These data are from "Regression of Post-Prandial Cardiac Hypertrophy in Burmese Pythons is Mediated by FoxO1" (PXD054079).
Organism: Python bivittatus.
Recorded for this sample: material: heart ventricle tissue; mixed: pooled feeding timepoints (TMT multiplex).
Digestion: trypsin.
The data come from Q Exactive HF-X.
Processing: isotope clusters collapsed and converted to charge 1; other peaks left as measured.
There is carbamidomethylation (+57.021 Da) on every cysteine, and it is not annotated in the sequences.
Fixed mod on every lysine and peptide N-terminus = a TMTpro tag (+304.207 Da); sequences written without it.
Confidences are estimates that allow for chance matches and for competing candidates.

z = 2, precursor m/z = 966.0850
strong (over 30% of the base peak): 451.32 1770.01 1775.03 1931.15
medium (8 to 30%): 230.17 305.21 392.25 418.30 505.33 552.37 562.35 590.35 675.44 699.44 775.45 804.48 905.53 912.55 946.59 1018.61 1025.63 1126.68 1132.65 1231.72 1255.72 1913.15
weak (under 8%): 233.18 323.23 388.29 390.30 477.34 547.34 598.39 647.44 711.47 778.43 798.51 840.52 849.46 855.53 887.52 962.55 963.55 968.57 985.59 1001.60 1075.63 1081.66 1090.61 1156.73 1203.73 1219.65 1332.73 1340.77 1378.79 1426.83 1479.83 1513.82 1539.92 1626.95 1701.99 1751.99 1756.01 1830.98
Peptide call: IELDPLPPLTSK
Reliability: 0.85
Other candidates: something unlisted - 0.15
Molecular formula: C77[13C]14H153N15[15N]4O25 | Calculated mass: 1930.1636 Da | Bond coverage: 5 of 11 | Protein's organism: Python bivittatus | Measured neutral mass: 1930.155 Da
Ions assigned: 305.21: cleaved tag, 390.30: a1, 418.30: b1, 451.32: y1, 547.34: b2, 775.45: b4, 946.59: y6, 985.59: b6, 1156.73: y8